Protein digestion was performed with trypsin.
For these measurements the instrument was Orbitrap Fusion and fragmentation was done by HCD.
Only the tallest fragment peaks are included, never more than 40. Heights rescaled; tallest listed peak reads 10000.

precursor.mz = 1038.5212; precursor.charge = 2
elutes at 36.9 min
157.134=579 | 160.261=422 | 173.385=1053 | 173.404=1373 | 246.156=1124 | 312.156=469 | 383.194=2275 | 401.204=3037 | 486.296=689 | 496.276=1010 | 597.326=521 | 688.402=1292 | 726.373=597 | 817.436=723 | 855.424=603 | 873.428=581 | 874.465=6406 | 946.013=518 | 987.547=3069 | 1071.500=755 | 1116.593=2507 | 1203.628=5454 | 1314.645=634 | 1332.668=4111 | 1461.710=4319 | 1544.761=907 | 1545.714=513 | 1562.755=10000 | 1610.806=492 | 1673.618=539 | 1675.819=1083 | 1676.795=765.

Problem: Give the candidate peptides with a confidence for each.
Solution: ALDTITQ[Deamidated]ESELGETELVAR
Estimated confidence: 0.99

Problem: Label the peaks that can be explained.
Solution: 1562.76 = y14, 874.47 = y8, 1203.63 = y11, 1461.71 = y13, 1332.67 = y12, 987.55 = y9, 401.20 = b4, 1116.59 = y10, 383.19 = b4-H2O, 688.40 = y6, 246.16 = y2, 496.28 = b5-H2O, 1544.76 = y14-H2O, 817.44 = y7, 1314.65 = y12-H2O, 726.37 = b7-H2O, 873.43 = b8, 157.13 = a2, 597.33 = b6-H2O, 1545.71 = y14-NH3

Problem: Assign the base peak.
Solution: At m/z 1562.755: y14, corresponding to the last 14 residues (TQESELGETELVAR), charge 1+.